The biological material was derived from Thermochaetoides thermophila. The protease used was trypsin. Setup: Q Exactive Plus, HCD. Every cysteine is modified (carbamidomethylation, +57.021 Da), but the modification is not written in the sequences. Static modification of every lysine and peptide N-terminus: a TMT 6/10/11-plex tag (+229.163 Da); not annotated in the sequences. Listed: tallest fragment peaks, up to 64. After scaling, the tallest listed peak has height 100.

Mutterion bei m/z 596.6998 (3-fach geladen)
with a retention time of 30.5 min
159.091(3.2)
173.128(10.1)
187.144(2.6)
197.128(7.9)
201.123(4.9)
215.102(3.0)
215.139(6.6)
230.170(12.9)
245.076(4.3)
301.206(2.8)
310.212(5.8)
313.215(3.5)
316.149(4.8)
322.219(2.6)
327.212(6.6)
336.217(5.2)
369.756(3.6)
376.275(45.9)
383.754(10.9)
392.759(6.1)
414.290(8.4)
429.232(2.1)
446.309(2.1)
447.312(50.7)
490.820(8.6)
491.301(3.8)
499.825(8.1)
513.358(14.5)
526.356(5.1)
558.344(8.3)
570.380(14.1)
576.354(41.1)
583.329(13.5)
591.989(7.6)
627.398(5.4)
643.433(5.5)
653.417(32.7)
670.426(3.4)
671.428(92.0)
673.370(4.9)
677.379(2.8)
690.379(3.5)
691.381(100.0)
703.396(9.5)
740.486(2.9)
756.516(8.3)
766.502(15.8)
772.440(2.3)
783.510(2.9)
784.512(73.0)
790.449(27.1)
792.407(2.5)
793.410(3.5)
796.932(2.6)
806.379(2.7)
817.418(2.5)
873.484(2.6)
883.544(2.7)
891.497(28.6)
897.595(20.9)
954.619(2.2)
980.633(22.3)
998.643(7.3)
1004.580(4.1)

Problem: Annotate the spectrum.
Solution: 376.275 is y1 +K, 447.312 is y2 +A, 576.354 is y3 +E, 691.381 is y4 +D, 790.449 is y5 +V, 891.497 is y6 +T, 1004.580 is y7 +L, 301.206 is b1 +A, 414.290 is b2 +L, 513.358 is b3 +V, 570.380 is b4 +G, 671.428 is b5 +T, 784.512 is b6 +I, 897.595 is b7 +L, 998.643 is b8 +T, 558.344 is y3-H2O, 673.370 is y4-H2O, 772.440 is y5-H2O, 873.484 is y6-H2O, 653.417 is b5-H2O, 766.502 is b6-H2O, 980.633 is b8-H2O, 643.433 is a5, 756.516 is a6, 173.128 is internal TV-CO, 187.144 is internal TI-CO, 197.128 is internal TI-H2O, 201.123 is internal TV, 215.102 is internal VD, 215.139 is internal TI, 245.076 is internal DE, 316.149 is internal TVD, 429.232 is internal LTVD, 230.170 is whole tag

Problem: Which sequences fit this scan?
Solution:
* ALVGTILTVDEAK (99%)

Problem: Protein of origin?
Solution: quinol--cytochrome-c reductase (CTHT_0059510, G0SES2, Chaetomium thermophilum), residues 124 to 136.

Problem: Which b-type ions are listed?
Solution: b1, b2, b3, b4, b5, b6, b7 and b8.

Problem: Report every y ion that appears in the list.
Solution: y1, y2, y3, y4, y5, y6 and y7.

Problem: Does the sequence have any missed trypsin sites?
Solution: No site was missed.